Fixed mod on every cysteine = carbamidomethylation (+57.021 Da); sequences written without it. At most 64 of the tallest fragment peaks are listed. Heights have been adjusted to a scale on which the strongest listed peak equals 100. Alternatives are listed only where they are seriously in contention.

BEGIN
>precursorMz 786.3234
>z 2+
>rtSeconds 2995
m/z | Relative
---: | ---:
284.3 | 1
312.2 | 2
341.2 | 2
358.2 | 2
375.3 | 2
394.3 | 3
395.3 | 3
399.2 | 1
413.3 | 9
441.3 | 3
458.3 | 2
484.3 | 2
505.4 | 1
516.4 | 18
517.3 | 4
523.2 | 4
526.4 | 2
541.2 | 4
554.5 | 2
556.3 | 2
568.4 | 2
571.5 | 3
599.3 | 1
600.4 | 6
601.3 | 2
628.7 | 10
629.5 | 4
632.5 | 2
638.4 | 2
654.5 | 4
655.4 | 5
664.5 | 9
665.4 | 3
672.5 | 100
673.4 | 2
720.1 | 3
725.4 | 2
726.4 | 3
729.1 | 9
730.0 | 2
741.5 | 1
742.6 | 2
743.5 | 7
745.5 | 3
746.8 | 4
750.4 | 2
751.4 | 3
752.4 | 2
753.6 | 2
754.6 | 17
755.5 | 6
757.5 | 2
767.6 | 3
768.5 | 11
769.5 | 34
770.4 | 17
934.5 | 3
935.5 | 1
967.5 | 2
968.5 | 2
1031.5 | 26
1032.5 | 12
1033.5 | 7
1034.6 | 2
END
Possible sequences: {"DEAGPAPPCM[Oxidation]MHSR": "50%", "DEAGPAPPCMM[Oxidation]HSR": "45%"}
Same sequence; the site is what is uncertain.
From protein: Tubulointerstitial nephritis antigen-like (TINAGL1, Q9GZM7) | Protein's organism: Homo sapiens
Assignments, taking the likeliest candidate: y8 at 1031.5, y8++ at 516.4, y8 isotope at 1032.5, y11++ at 628.7, y12++ at 664.5, y13++ at 729.1, y10++ at 600.4, b6 at 541.2, b6-H2O at 523.2, y7 at 934.5, b7 at 638.4, y7 isotope at 935.5

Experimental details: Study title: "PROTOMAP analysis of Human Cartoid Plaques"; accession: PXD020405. The sample originates from Homo sapiens. The sample: material: carotid atherosclerotic plaque tissue; clinical group: carotid atherosclerosis; method: SDS-PAGE in-gel tryptic digest, label-free LC-MS/MS; fraction: gel band 11. Digestion of the proteins employed trypsin. Spectra were acquired by CID fragmentation. MS2 resolution: low (0.5 m/z tolerance).